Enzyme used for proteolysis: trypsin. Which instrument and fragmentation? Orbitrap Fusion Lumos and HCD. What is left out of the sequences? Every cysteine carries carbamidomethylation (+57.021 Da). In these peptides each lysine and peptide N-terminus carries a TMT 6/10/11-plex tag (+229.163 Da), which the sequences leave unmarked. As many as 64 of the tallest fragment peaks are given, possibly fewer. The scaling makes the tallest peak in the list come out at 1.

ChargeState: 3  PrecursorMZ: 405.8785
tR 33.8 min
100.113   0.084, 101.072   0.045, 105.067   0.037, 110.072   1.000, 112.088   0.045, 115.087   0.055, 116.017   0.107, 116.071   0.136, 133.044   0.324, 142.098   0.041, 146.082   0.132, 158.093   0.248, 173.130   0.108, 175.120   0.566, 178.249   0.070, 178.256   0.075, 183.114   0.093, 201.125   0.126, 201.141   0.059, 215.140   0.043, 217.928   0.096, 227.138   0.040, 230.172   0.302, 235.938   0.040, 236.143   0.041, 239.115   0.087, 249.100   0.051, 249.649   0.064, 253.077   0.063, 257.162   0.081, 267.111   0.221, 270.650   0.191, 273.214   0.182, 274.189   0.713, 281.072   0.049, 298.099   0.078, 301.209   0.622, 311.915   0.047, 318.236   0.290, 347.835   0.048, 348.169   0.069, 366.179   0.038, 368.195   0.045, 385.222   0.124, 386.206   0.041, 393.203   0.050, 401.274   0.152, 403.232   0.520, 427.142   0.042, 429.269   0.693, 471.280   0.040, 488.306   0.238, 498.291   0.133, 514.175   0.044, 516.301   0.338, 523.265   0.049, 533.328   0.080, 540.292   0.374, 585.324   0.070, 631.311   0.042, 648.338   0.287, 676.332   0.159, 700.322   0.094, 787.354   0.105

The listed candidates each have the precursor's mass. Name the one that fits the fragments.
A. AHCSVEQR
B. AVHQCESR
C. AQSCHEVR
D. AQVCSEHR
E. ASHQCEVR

C, which is AQSCHEVR.

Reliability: 0.99
Peak annotations: 175.120 (y1) | 274.189 (y2) | 403.232 (y3) | 540.292 (y4) | 270.650 (y4²⁺) | 700.322 (y5) | 787.354 (y6) | 301.209 (b1) | 429.269 (b2) | 516.301 (b3) | 676.332 (b4) | 158.093 (y1-NH3) | 257.162 (y2-NH3) | 385.222 (y3-H2O) | 386.206 (y3-NH3) | 523.265 (y4-NH3) | 498.291 (b3-H2O) | 273.214 (a1) | 401.274 (a2) | 488.306 (a3) | 648.338 (a4) | 239.115 (int HE-CO) | 249.100 (int HE-H2O) | 267.111 (int HE) | 298.099 (int CH) | 348.169 (int HEV-H2O) | 366.179 (int HEV) | 427.142 (int CHE) | 514.175 (int SCHE) | 101.072 (Imm-Q) | 110.072 (Imm-H) | 112.088 (Imm-R-NH3) | 133.044 (Imm-C(cam)) | 230.172 (cleaved tag)